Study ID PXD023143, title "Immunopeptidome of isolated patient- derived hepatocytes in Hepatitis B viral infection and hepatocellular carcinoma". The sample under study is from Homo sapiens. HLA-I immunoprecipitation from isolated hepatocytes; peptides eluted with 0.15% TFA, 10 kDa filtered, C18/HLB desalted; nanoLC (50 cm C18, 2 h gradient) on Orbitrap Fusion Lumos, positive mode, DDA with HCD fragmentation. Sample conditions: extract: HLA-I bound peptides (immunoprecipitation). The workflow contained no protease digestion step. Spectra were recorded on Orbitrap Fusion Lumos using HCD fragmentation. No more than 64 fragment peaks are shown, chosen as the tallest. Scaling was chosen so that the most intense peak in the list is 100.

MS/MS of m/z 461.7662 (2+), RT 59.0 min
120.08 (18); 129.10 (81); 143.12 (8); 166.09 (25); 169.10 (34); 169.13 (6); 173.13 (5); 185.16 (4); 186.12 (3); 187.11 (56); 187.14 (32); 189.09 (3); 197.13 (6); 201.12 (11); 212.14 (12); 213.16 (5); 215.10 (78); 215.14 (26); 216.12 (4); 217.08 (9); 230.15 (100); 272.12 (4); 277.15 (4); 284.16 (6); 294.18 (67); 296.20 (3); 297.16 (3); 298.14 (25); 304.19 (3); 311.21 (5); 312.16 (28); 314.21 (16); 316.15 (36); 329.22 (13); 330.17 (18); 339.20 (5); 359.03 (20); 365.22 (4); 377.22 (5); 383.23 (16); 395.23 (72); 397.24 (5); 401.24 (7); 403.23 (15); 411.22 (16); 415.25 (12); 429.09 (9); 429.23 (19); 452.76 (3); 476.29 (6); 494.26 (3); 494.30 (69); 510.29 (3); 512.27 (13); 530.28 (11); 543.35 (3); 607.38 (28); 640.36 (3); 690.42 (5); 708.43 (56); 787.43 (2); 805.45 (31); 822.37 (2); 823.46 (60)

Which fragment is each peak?
120.08 (Imm-F), 166.09 (y1+), 173.13 (int(VT-CO)), 185.16 (int(LV-CO)), 187.11 (a2+), 187.14 (int(TL-CO)), 189.09 (int(DT-CO)), 197.13 (int(TL-H2O)), 201.12 (int(VT)), 212.14 (int(TK-H2O)), 213.16 (int(LV)), 215.10 (b2+), 215.14 (int(TL)), 217.08 (int(DT)), 230.15 (int(TK)), 277.15 (y2-NH3+), 294.18 (y2+), 296.20 (int(TLV-H2O)), 298.14 (b3-H2O+), 304.19 (y5++), 311.21 (int(VTK-H2O)), 312.16 (int(DTL-H2O)), 314.21 (int(TLV)), 316.15 (b3+), 329.22 (int(VTK)), 330.17 (int(DTL)), 377.22 (y3-H2O+), 395.23 (y3+), 401.24 (a4+), 403.23 (y7-H2O++), 411.22 (b4-H2O+), 415.25 (int(TLVT)), 429.23 (b4+), 452.76 (precursor-H2O++), 476.29 (y4-H2O+), 494.30 (y4+), 510.29 (b5-H2O+), 607.38 (y5+), 690.42 (y6-H2O+), 708.43 (y6+), 805.45 (y7-H2O+), 823.46 (y7+)

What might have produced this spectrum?
VDTLVTKF (0.99)